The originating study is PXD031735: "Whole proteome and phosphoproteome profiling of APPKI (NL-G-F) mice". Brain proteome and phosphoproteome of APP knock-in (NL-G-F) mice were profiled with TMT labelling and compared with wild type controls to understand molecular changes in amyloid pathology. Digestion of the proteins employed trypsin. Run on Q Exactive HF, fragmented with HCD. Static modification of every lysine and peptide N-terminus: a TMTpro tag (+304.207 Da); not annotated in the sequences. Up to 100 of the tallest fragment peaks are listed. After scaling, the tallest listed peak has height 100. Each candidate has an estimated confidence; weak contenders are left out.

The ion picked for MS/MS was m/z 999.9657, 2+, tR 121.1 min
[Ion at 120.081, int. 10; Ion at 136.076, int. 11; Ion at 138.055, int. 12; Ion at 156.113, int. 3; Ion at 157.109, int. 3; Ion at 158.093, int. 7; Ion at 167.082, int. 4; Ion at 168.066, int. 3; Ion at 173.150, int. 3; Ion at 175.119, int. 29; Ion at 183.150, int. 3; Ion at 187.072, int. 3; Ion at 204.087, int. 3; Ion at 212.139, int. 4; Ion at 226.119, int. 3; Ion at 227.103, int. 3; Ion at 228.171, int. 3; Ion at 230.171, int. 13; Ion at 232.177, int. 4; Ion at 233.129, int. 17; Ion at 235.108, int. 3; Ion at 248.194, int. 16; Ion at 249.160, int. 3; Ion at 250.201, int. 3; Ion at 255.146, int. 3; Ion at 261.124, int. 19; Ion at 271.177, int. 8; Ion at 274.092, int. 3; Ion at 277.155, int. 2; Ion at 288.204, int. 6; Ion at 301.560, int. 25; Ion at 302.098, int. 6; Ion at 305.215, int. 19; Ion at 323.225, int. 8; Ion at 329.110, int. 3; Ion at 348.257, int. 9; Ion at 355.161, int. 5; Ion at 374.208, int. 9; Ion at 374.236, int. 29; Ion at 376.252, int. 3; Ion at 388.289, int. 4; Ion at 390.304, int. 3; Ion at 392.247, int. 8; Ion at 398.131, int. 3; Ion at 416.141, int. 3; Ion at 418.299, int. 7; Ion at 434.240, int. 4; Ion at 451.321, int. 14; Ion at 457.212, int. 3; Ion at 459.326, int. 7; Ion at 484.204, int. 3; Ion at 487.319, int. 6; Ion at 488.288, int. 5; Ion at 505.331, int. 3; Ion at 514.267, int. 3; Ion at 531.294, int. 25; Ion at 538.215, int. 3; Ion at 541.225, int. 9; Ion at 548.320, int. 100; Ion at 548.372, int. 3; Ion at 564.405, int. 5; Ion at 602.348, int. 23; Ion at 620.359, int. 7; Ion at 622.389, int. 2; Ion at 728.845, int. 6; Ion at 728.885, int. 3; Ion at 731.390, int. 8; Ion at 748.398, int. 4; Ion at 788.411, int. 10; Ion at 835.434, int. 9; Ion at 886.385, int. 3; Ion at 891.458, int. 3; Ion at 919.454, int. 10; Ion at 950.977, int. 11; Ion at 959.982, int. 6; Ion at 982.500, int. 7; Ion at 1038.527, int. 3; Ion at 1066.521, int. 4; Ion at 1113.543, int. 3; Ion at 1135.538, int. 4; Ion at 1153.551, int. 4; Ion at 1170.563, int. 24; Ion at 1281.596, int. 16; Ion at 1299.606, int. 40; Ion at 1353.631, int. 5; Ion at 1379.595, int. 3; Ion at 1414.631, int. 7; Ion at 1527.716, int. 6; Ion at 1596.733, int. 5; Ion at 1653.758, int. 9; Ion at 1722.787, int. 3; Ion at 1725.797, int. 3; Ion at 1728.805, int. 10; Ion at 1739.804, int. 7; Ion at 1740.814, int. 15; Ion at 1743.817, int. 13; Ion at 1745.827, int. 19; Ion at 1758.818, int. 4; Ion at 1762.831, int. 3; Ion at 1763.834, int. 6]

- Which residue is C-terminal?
  Arginine, symbol R.

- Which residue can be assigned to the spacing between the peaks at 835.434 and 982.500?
  Measured gap 147.066 versus residue mass 147.068: a match to phenylalanine (F).

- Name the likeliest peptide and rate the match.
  {"S(+79.97)IDEGMFSAEPYLR": 0.99}

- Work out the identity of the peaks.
  120.081 is imm. F, 136.076 is imm. Y, 157.109 is y1-H2O, 158.093 is y1-NH3, 175.119 is y1, 187.072 is int(EG), 227.103 is int(EP), 233.129 is int(PY-CO), 235.108 is int(FS), 249.160 is int(YL-CO), 261.124 is int(PY), 271.177 is y2-NH3, 277.155 is int(YL), 288.204 is y2, 302.098 is int(DEG), 305.215 is cleaved tag, 374.208 is int(PYL), 434.240 is y3-NH3, 487.319 is b2-H3PO4, 531.294 is y4-NH3, 548.320 is y4, 602.348 is b3-H3PO4, 731.390 is b4-H3PO4, 748.398 is y6, 788.411 is b5-H3PO4, 835.434 is y7, 886.385 is b5, 919.454 is b6-H3PO4, 950.977 is precursor-H3PO4++, 982.500 is y8, 1066.521 is b7-H3PO4, 1113.543 is y9, 1153.551 is b8-H3PO4, 1170.563 is y10, 1281.596 is y11-H2O, 1299.606 is y11, 1353.631 is b10-H3PO4, 1414.631 is y12, 1527.716 is y13

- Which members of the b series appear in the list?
  b5.

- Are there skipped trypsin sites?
  There are none.

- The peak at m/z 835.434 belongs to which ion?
  The ion observed at m/z 835.434 is y7. It represents the last 7 residues (SAEPYLR), charge 1+.

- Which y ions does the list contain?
  y1, y2, y4, y6, y7, y8, y9, y10, y11, y12 and y13.